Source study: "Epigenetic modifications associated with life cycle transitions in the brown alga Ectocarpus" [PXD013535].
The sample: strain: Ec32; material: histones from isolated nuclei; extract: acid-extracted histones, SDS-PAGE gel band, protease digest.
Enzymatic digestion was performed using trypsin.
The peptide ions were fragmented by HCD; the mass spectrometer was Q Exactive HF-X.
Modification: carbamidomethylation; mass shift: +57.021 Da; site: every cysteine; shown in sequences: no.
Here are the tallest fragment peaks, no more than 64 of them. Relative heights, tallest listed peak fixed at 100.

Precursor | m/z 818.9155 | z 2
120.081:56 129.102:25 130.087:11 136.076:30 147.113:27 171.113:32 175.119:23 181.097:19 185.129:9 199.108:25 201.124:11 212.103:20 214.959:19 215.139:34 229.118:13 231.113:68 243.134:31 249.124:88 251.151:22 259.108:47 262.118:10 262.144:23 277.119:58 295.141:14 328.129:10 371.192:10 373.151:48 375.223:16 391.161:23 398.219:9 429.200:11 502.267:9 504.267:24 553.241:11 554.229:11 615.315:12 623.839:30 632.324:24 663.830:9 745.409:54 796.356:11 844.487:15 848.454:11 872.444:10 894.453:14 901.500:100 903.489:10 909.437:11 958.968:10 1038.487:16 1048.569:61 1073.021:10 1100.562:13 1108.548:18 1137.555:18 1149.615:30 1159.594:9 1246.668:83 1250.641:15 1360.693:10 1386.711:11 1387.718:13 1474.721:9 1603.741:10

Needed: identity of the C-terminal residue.
Lysine, written K.

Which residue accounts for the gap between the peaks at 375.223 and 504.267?
Difference 129.044, in line with glutamate (E) (residue mass 129.043).

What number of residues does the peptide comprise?
The peptide is 14 residues long.

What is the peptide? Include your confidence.
EFNPTFGVLQELDK (0.99)

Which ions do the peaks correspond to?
{"imm. F": 120.081, "y1-H2O": 129.102, "y1-NH3": 130.087, "y1": 147.113, "internal-PT-CO": 171.113, "internal-PT-H2O": 181.097, "internal-PT": 199.108, "internal-LD-CO": 201.124, "internal-NP": 212.103, "internal-EL-CO": 215.139, "internal-LD": 229.118, "internal-EL": 243.134, "a2": 249.124, "b2-H2O": 259.108, "internal-FN": 262.118, "b2": 277.119, "internal-LQE": 371.192, "b3-H2O": 373.151, "y3": 375.223, "b3": 391.161, "internal-PTFGV": 502.267, "y4": 504.267, "y11^2+": 623.839, "y5": 632.324, "y6": 745.409, "y8": 901.500, "y9": 1048.569, "y10": 1149.615, "y11": 1246.668}

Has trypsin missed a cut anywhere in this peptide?
None were missed.

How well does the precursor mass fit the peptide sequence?
Calculated m/z: 818.9145; error: +1.2 ppm.